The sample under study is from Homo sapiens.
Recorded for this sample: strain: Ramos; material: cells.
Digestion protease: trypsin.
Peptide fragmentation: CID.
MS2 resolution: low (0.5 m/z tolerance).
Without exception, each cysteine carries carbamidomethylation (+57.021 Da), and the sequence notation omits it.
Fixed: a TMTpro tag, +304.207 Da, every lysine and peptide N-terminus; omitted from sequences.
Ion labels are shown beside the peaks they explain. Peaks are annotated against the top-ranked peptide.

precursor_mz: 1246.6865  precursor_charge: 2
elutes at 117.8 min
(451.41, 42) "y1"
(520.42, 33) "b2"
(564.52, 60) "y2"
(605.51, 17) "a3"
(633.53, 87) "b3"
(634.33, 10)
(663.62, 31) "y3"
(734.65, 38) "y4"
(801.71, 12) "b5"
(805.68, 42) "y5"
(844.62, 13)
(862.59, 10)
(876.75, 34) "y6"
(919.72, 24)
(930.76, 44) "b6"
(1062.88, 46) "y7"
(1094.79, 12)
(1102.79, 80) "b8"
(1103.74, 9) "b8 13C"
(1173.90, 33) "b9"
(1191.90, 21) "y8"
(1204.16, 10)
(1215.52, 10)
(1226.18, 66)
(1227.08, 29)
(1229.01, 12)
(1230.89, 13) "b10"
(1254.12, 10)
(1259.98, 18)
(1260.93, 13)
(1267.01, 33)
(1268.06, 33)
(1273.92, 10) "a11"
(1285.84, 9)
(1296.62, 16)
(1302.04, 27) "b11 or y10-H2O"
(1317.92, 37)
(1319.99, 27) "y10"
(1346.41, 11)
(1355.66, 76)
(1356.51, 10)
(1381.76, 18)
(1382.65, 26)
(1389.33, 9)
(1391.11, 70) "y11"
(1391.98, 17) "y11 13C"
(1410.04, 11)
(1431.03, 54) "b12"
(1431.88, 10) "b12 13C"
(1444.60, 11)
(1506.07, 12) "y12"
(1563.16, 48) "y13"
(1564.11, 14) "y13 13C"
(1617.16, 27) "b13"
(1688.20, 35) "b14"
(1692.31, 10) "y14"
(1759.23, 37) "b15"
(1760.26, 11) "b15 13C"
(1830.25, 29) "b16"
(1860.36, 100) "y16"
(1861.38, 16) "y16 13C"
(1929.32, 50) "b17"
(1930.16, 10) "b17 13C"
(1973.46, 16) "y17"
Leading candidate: SQLPAEGDAGAEWAAAVLK
Certainty: very high
PTMs: only the fixed ones
Elemental formula: C99[13C]14H180N24[15N]4O34
Calculated mass: 2491.3568 Da
Precursor error: +0.7 ppm
Bond coverage: 16 of 18
Source protein: Mediator of DNA damage checkpoint protein 1 (MDC1, Q14676)
Location: 598-616
Organism: Homo sapiens
Precursor neutral mass: 2491.358 Da
Residues whose order the peaks leave open: S1-Q2, P4-A5